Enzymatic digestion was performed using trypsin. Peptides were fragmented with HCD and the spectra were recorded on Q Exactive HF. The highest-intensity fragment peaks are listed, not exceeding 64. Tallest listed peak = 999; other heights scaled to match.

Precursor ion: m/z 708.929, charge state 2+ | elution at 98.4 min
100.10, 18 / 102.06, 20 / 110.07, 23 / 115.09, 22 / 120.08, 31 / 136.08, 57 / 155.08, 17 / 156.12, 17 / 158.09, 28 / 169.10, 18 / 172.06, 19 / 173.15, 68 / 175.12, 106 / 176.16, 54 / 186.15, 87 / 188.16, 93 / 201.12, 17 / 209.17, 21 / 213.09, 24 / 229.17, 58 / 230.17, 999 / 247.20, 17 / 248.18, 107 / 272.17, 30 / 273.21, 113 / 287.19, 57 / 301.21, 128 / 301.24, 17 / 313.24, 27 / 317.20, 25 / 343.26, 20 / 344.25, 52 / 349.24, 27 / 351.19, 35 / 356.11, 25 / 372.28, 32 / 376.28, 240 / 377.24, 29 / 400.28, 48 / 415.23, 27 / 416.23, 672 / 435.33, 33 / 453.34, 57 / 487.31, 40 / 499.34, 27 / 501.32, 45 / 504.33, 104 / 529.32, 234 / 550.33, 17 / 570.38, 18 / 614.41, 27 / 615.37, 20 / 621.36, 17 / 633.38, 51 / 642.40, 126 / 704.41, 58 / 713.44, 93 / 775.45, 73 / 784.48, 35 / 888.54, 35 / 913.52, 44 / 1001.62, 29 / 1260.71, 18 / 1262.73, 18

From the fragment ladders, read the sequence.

The precursor has m/z 708.929 and charge 2+, which gives a neutral mass of 1415.843 Da.

y series read C-terminus first; origin at water plus a proton (19.018):
y1 376.28: +357.26 = K(+229.16)
y2 504.33: +128.05 = Q
y3 633.38: +129.05 = E
y4 704.41: +71.03 = A
y5 775.45: +71.04 = A
y6 888.54: +113.09 = L/I
y7 1001.62: +113.08 = L/I
Beyond the last y ion, up to the whole peptide (MH+): 415.23 = possibly W, or A + D, or E + G, after taking off the terminal +229.16

Here is the b series, read from the N-terminus and starting from a proton (1.007):
b1 301.21: +300.20 = A with the terminal +229.16
b2 416.23: +115.02 = D
b3 529.32: +113.09 = L/I
b4 642.40: +113.08 = L/I
b5 713.44: +71.04 = A
b6 784.48: +71.04 = A
b7 913.52: +129.04 = E
The whole peptide (MH+ - H2O) lies 485.32 above the last b ion, matching possibly K(+229.16) + Q

It matches [TMT6plex]-ADIIAAEQK[TMT6plex], which is 1415.839 Da by calculation. The steps do not tell L from I, so the letters chosen there are not shown by the ladders.

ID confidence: 0.99
Labelled peaks:
- Imm-E, 102.06
- tag ion, 230.17
- a1, 273.21
- b1, 301.21
- y1, 376.28
- b2, 416.23
- y2-NH3, 487.31
- y2, 504.33
- b3, 529.32
- a4, 614.41
- y3-H2O, 615.37
- y3, 633.38
- b4, 642.40
- y4, 704.41
- b5, 713.44
- y5, 775.45
- b6, 784.48
- y6, 888.54
- b7, 913.52
- y7, 1001.62